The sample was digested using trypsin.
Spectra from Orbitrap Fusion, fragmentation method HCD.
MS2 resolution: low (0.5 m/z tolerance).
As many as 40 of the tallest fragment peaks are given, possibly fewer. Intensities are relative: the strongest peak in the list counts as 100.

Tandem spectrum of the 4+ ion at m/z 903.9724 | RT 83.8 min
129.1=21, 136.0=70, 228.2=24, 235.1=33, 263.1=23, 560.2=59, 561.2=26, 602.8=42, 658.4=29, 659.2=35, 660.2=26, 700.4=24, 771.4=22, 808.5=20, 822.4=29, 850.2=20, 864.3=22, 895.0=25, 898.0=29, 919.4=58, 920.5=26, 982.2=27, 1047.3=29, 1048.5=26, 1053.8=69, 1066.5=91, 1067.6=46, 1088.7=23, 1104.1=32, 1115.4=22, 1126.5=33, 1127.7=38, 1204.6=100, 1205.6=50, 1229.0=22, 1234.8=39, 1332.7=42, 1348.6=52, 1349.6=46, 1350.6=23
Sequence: KLVQTYSVFPN(deam)QDEMSDVVVQPYNSLLTLKR
Confidence in the match: long shot, 20%
Other candidates: KLVQTYSVFPNQDEMSDVVVQPYNSLLTLKR at M+1 (long shot, 20%); KLVQTYSVFPNQ(deam)DEMSDVVVQPYNSLLTLKR (long shot, 15%)
Fragment matches for the leading candidate: 136.0 = imm(Y) | 235.1 = b4^2+ | 602.8 = y10^2+ | 864.3 = y15-H2O^2+ or y15-NH3^2+ | 919.4 = b8 | 920.5 = b8 isotope | 982.2 = y17^2+ | 1066.5 = b9 | 1067.6 = b9 isotope | 1104.1 = y19^2+ | 1204.6 = y10 | 1205.6 = y10 isotope | 1332.7 = y11